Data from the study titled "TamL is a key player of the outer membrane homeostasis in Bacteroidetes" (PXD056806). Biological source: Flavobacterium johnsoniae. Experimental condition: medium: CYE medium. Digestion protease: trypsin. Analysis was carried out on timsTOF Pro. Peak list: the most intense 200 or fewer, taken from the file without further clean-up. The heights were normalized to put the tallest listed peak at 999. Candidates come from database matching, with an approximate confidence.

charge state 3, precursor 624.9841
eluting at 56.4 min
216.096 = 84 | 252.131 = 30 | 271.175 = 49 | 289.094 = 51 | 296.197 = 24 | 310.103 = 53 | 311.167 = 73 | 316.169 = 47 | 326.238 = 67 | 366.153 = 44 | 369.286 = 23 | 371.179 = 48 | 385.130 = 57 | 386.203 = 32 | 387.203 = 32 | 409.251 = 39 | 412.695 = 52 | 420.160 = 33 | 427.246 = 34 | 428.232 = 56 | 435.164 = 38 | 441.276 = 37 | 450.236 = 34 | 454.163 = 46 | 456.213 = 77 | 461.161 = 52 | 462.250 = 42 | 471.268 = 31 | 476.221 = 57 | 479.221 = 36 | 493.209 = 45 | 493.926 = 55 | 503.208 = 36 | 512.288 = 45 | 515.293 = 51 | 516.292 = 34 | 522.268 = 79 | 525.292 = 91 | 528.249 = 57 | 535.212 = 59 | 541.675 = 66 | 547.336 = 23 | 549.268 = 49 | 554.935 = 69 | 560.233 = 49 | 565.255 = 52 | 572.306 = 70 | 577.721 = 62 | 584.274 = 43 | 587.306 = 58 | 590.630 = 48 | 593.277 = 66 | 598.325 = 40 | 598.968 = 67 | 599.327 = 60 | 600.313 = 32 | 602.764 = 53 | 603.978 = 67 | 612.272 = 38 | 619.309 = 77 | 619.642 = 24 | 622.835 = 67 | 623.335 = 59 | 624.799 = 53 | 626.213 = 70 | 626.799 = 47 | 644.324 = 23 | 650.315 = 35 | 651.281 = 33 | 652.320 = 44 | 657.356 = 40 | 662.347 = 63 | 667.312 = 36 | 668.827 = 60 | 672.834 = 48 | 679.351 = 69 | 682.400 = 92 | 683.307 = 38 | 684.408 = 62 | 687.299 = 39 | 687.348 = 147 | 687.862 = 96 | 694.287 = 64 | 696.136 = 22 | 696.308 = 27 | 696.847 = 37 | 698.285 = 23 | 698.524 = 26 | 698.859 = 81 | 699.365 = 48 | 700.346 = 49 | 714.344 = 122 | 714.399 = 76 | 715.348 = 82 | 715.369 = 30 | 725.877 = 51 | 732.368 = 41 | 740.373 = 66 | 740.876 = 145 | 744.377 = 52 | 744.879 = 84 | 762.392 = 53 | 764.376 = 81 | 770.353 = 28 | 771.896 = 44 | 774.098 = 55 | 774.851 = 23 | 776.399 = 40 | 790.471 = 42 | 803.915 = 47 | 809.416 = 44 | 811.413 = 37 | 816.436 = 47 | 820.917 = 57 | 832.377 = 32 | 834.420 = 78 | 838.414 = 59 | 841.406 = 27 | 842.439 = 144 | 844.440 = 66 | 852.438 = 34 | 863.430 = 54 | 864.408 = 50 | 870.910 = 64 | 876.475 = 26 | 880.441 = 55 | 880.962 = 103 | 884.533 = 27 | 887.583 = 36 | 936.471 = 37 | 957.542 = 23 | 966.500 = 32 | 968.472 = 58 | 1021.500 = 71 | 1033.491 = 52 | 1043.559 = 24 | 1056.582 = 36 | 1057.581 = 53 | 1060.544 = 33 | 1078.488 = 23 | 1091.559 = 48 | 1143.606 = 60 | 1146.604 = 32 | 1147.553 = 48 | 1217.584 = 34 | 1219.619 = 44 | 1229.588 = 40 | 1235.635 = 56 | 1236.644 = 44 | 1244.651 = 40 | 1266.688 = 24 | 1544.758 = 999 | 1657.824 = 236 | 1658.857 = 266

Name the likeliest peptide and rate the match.
NTIGNETSTIKDSAFFK
Reliability: 0.85
Other possibilities: NTIGNETSTIKDASFFK 0.10
More than one peptide fits the precursor and some of the fragments.

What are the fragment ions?
216.096 b2, 311.167 b3-H2O, 386.203 b4, 512.288 y4, 572.306 y10^2, 599.327 y5, 612.272 b6-NH3, 619.309 precursor-NH3^3, 619.642 precursor-NH3^3 13C, 622.835 y11^2, 623.335 y11^2 13C, 687.348 y12^2, 714.344 y6, 715.348 y6 13C, 744.377 y13^2, 744.879 y13^2 13C, 764.376 y14-NH3^2, 820.917 y15-NH3^2, 842.439 y7, 1056.582 y9, 1143.606 y10, 1244.651 y11, 1544.758 y14, 1657.824 y15

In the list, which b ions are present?
b2 and b4.

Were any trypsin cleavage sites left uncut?
1 in total, after K11.